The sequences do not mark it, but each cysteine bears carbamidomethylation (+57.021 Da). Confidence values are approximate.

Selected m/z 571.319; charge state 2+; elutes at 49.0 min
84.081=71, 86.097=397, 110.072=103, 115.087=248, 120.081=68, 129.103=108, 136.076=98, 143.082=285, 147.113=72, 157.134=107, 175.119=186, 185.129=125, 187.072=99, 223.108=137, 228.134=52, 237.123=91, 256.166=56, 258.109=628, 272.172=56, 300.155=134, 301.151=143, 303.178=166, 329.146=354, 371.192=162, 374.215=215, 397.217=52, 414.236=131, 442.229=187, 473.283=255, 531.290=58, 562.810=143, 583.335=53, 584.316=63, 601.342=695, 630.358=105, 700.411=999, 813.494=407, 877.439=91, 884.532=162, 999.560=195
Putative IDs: no peptide assigned

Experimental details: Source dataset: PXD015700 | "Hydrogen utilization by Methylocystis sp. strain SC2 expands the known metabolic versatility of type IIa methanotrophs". Organism of origin: Methylocystis hydrogenophila. Experimental condition: strain: SC2; material: cells. The sample was digested using trypsin. The instrument used was Q Exactive.